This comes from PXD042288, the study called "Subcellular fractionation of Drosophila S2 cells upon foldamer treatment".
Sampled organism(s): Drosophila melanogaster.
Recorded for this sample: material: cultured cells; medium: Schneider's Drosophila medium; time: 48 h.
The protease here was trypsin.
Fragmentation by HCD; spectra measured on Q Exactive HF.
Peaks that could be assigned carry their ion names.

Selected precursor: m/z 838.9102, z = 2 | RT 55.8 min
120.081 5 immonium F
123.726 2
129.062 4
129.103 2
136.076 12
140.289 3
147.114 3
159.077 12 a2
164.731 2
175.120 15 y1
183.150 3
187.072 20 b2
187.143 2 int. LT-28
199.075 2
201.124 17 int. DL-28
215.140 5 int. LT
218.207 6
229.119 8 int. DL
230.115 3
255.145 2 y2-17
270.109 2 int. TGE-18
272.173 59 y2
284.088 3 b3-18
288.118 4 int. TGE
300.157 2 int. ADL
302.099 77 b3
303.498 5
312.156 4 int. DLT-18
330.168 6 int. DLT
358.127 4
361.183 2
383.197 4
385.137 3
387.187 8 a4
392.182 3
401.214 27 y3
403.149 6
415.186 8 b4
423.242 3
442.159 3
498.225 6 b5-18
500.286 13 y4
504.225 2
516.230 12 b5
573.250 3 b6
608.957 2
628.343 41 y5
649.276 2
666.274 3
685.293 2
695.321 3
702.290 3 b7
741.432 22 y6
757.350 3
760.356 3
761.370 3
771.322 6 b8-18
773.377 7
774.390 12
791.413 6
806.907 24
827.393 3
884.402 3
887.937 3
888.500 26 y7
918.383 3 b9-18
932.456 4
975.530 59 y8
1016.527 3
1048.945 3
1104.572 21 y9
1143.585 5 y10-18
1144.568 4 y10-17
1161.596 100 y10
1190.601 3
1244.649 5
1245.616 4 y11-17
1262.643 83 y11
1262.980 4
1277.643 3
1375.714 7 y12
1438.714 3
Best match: DADLTGESFLQVEPR
Conf.: firm
Next best: none close
Formula: C72H113N19O27 | Monoisotopic mass: 1675.8053 Da | Precursor error: +0.3 ppm | Backbone bonds with an ion: 13 of 14 | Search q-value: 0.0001 | Protein match: LD38689p (TTLL12, Q7JVG6) | Protein positions: 233-247 | Neutral mass: 1675.806 Da | Residues whose order the peaks leave open: D1-A2